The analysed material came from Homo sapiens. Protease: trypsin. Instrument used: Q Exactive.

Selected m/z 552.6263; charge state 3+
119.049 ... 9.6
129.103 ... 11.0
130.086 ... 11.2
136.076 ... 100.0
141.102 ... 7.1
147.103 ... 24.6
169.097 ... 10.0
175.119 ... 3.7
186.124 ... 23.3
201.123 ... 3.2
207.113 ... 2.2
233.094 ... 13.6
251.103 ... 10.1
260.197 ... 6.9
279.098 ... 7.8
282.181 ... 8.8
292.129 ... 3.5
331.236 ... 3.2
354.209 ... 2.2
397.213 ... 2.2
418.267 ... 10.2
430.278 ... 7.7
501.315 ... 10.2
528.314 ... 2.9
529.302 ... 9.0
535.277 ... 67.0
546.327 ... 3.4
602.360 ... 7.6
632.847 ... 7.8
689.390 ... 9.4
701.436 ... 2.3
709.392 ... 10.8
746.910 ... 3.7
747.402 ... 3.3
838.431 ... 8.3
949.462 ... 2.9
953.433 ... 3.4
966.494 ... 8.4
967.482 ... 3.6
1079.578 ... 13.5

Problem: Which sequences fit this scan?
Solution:
1. YDLK(cam)LQEYQSAIK (very likely, 90%)

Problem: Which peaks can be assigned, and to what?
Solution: 260.197 = y2 | 331.236 = y3 | 418.267 = y4 | 546.327 = y5 | 709.392 = y6 | 838.431 = y7 | 966.494 = y8 | 1079.578 = y9 | 632.847 = y10²⁺ | 689.390 = y11²⁺ | 746.910 = y12²⁺ | 279.098 = b2 | 129.103 = y1-H2O | 130.086 = y1-NH3 | 201.123 = y4-NH3²⁺ | 528.314 = y5-H2O | 529.302 = y5-NH3 | 949.462 = y8-NH3 | 251.103 = a2 | 292.129 = int(YQ) | 136.076 = Imm-Y

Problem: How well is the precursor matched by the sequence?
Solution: Theory gives m/z 552.6262; the error is then +0.3 ppm.

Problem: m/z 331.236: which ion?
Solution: m/z 331.236 = y3; the last 3 residues (AIK), charge 1+.

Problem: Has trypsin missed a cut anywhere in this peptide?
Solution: The peptide contains none.